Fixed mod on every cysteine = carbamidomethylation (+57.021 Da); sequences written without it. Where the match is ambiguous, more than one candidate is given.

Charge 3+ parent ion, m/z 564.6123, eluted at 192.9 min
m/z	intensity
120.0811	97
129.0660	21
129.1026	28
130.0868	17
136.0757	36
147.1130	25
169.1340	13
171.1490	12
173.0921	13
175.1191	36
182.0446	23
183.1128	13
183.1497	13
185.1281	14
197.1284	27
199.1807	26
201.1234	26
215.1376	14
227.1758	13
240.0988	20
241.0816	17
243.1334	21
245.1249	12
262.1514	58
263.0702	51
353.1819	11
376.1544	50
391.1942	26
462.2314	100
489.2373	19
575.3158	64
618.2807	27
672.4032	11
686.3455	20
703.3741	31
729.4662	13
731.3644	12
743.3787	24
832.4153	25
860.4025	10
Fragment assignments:
y1 +R 175.12
y2 +S 262.15
y3 +E 391.19
y4 +A 462.23
y5 +L 575.32
y6 +Q 703.37
y7 +E 832.42
b2 +DM(+15.99) 263.07
b3 +L 376.15
b4 +L 489.24
b5 +E 618.28
b6 +L 731.36
b7 +E 860.40
y2-NH3 245.12
y6-NH3 686.35
LA internal 185.13
LL-CO internal 199.18
LE-CO internal 215.14
LL internal 227.18
LE internal 243.13
Proposed peptides:
1. DM(+15.99)LLELEEQLAESR, probability 0.99
Modifications: oxidation on M2
Share of listed intensity explained: 58%
Bond coverage: 12 of 13
Protein: Leucine-rich repeat flightless-interacting protein 1 (LRRFIP1, Q32MZ4)
Position in protein: 197-210
Order not fixed by the main ion series: D1-M2

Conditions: The sample under study is from Homo sapiens. Sample conditions: material: cell line; strain: COV318. Proteolysis: trypsin. Acquired with HCD fragmentation.